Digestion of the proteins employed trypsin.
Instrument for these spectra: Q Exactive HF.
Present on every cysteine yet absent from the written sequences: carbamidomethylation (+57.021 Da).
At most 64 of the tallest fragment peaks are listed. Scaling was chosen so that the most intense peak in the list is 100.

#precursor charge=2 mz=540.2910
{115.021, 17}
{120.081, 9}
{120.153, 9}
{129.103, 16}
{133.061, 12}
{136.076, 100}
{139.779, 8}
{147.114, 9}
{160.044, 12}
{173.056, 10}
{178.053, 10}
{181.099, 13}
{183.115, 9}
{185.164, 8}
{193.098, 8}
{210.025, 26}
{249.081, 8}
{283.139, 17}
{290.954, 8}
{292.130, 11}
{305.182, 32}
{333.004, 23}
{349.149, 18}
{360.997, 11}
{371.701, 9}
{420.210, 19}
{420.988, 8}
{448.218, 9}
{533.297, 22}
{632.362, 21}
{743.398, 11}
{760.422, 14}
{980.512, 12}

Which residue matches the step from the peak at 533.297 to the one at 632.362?
The match is valine (V): gap 99.065, residue mass 99.068.

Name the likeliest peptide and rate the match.
VGYQVIDGTK
Confidence: very high
Could also be: none

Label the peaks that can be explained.
- 129.103: a2
- 136.076: immonium Y
- 147.114: y1
- 173.056: int. DG
- 292.130: int. YQ
- 305.182: y3
- 349.149: int. GYQ
- 371.701: y7-18^2+
- 420.210: y4
- 448.218: b4
- 533.297: y5
- 632.362: y6
- 743.398: y7-17
- 760.422: y7
- 980.512: y9

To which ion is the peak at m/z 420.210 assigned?
The peak at m/z 420.210 is the ion y4, which here means the last 4 residues (DGTK), charge 1+.